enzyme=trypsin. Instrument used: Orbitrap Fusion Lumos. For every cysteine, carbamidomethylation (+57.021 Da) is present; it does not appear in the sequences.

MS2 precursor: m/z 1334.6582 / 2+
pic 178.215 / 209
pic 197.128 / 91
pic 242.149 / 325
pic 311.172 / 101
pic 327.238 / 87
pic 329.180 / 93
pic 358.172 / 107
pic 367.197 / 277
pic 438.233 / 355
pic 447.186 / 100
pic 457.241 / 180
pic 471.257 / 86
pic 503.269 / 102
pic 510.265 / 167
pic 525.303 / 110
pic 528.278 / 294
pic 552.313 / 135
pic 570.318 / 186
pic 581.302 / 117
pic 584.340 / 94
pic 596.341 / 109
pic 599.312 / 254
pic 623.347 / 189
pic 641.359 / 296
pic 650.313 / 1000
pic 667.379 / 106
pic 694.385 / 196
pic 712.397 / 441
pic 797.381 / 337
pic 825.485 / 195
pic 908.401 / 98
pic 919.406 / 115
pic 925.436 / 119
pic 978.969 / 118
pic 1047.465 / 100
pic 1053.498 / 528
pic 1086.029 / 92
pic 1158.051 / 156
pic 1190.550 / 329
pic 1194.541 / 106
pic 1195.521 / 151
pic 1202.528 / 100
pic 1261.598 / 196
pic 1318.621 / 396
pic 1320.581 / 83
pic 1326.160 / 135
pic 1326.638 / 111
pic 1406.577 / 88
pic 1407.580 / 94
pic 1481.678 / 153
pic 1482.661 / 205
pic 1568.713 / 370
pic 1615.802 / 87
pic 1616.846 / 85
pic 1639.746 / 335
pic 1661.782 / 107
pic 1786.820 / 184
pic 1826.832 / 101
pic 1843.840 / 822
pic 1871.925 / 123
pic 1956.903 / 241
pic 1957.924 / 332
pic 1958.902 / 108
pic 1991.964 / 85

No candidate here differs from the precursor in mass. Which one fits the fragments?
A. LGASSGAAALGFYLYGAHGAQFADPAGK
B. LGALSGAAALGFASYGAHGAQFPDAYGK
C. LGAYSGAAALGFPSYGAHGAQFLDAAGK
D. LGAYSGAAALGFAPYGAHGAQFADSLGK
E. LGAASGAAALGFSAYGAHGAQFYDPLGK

B, sequence LGALSGAAALGFASYGAHGAQFPDAYGK.

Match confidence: fairly high, 95%
What each peak is: 242.149: b3, 329.180: internal GALS, 367.197: y3, 438.233: y4, 447.186: internal PDAY, 552.313: b7-H2O, 570.318: b7, 623.347: b8-H2O, 641.359: b8, 650.313: y6, 694.385: b9-H2O, 712.397: b9, 797.381: y7, 825.485: b10, 908.401: y8-NH3, 925.436: y8, 978.969: y19^2, 1053.498: y10, 1190.550: y11, 1261.598: y12, 1318.621: y13, 1326.160: precursor-NH3^2, 1481.678: y14, 1568.713: y15, 1615.802: b18, 1639.746: y16, 1786.820: y17, 1826.832: y18-NH3, 1843.840: y18, 1871.925: b21, 1956.903: y19